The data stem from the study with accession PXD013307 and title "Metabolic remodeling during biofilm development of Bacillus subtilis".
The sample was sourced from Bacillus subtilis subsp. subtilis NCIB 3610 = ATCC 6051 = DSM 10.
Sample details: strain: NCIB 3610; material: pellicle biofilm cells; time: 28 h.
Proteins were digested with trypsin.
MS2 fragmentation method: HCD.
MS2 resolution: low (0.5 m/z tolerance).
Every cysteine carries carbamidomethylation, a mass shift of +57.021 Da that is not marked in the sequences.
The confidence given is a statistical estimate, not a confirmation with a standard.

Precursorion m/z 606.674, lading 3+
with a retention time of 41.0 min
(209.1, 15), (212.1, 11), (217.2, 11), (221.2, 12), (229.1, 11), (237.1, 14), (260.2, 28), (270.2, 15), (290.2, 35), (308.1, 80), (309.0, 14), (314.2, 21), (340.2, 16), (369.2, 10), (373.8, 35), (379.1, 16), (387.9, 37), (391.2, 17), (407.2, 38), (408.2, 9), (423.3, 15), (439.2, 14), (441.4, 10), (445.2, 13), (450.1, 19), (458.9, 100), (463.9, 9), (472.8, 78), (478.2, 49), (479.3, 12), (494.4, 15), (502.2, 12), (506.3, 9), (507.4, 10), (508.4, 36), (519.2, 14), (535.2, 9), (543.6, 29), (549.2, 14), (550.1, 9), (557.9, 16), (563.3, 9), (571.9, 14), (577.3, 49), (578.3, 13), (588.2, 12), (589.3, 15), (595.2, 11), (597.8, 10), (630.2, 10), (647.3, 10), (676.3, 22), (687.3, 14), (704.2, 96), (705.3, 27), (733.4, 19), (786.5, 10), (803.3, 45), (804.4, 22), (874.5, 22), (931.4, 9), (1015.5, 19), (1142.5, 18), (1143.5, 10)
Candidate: GLHVAVVGAT(-h2o)GAVGQQMLK, very likely, 90%
Monoisotopic mass: 1816.9982 Da; Share of listed intensity explained: 57%; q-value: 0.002; Protein match: Aspartate-semialdehyde dehydrogenase (asd, Q04797); Organism: Bacillus subtilis; Measured neutral mass: 1817.000 Da; Residues whose order the peaks leave open: G1-H3, A9-T10, L18-K19
Ions assigned:
(209.1, 15) [unknown], (212.1, 11) [unknown], (217.2, 11) [unknown], (221.2, 12) [unknown], (229.1, 11) [unknown], (237.1, 14) [unknown], (260.2, 28) [y2], (270.2, 15) [unknown], (290.2, 35) [unknown], (308.1, 80) [b3], (309.0, 14) [unknown], (314.2, 21) [unknown], (340.2, 16) [unknown], (369.2, 10) [unknown], (373.8, 35) [unknown], (379.1, 16) [a4], (387.9, 37) [unknown], (391.2, 17) [y3], (407.2, 38) [b4], (408.2, 9) [b4 iso1], (423.3, 15) [unknown], (439.2, 14) [unknown], (441.4, 10) [unknown], (445.2, 13) [unknown], (450.1, 19) [unknown], (458.9, 100) [unknown], (463.9, 9) [b11-H2O²⁺], (472.8, 78) [b11²⁺], (478.2, 49) [b5], (479.3, 12) [b5 iso1], (494.4, 15) [unknown], (502.2, 12) [y4-NH3], (506.3, 9) [unknown], (507.4, 10) [unknown], (508.4, 36) [b12²⁺], (519.2, 14) [y4], (535.2, 9) [unknown], (543.6, 29) [unknown], (549.2, 14) [unknown], (550.1, 9) [unknown], (557.9, 16) [b13²⁺], (563.3, 9) [unknown], (571.9, 14) [y12²⁺], (577.3, 49) [b6], (578.3, 13) [b6 iso1], (588.2, 12) [unknown], (589.3, 15) [unknown], (595.2, 11) [unknown], (597.8, 10) [unknown], (630.2, 10) [y5-NH3], (647.3, 10) [y5], (676.3, 22) [b7], (687.3, 14) [y6-NH3], (704.2, 96) [y6], (705.3, 27) [y6 iso1], (733.4, 19) [b8], (786.5, 10) [unknown], (803.3, 45) [y7], (804.4, 22) [unknown], (874.5, 22) [y8], (931.4, 9) [y9], (1015.5, 19) [b12], (1142.5, 18) [y12], (1143.5, 10) [y12 iso1]